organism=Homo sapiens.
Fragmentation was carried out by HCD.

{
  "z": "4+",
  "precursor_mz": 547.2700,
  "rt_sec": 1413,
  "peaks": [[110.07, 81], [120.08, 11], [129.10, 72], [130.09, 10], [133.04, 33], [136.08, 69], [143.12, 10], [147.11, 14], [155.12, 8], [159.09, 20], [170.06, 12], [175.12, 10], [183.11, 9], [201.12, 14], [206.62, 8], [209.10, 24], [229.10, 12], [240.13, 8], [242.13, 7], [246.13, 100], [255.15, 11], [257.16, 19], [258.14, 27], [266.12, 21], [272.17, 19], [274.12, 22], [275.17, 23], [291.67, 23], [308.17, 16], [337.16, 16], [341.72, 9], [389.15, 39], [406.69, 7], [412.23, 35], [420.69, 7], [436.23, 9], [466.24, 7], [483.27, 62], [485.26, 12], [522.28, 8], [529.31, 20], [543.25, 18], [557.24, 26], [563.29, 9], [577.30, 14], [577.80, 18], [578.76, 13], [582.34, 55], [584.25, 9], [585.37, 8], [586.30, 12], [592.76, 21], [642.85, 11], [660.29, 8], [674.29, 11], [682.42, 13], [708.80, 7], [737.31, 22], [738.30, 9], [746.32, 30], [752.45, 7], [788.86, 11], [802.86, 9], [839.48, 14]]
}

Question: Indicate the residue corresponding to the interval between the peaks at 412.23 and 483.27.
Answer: The peaks are 71.04 apart, matching alanine (A) with residue mass 71.04.

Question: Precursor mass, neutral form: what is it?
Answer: First m/z − 1.00728, then × 4: 2185.051 Da.

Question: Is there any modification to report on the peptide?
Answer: Yes. Mods: carbamidomethylation on C1 and carbamidomethylation on C7.

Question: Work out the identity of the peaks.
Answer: 147.11: y1 | 275.17: y2 | 412.23: y3 | 206.62: y3++ | 483.27: y4 | 242.13: y4++ | 582.34: y5 | 291.67: y5++ | 752.45: y7 | 839.48: y8 | 274.12: b2 | 389.15: b3 | 557.24: b9++ | 592.76: b10++ | 674.29: b11++ | 746.32: b13++ | 802.86: b14++ | 129.10: y1-H2O | 130.09: y1-NH3 | 257.16: y2-H2O | 258.14: y2-NH3 | 466.24: y4-NH3 | 584.25: b10-NH3++ | 708.80: b12-H2O++ | 737.31: b13-H2O++ | 133.04: a1 | 246.13: a2 | 209.10: int HA | 266.12: int HQ | 308.17: int VAH | 337.16: int AHQ | 436.23: int VAHQ | 110.07: immonium H | 136.08: immonium Y

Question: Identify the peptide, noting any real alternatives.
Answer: C(cam)LDLKEC(cam)GHAYSGIVAHQK
Confidence in the match: confident